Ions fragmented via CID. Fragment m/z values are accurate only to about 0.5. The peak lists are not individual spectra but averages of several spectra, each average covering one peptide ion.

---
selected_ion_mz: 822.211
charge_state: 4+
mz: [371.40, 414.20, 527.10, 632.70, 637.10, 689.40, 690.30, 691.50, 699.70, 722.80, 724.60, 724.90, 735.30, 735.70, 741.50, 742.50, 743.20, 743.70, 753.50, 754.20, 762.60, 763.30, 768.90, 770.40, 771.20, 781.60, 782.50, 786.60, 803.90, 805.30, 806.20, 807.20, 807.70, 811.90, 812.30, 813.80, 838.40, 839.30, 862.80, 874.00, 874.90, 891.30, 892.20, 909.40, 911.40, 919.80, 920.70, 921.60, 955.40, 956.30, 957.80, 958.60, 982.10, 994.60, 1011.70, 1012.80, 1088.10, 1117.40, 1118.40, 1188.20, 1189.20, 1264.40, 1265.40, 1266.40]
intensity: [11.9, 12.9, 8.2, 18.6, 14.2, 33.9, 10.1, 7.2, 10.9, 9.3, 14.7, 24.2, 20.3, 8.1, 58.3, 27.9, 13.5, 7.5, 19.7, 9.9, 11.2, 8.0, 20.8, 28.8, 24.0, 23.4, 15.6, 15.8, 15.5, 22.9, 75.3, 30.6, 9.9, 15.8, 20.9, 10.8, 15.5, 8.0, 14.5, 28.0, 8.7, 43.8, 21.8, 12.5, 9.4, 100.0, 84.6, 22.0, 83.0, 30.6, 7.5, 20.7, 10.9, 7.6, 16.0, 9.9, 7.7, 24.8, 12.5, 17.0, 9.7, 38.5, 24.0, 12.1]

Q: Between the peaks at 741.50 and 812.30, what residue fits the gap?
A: For a gap of 70.80, the match is alanine (A), with residue mass 71.04.

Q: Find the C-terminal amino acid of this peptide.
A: Lysine (K).

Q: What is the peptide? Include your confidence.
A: (+42.01)-GDQALSFLKDFLAGGIAAAVSKTAVAPIERVK
P(correct): 0.99

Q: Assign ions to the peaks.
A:
ion	m/z
y6	741.50
y7	812.30
y8	911.40
y15++	770.40
y16++	806.20
y17++	862.80
y18++	891.30
y19++	919.80
y20++	955.40
y20+++	637.10
y21++	1011.70
b5	527.10
b10	1117.40
b11	1264.40
b11++	632.70
b12++	689.40
b13++	724.90
b14++	753.50
b16++	838.40
b17++	874.00
b18++	909.40
b20++	994.60
b24++	1188.20
b7-H2O	743.20
y6 isotope	742.50
b10 isotope	1118.40
b11 isotope	1265.40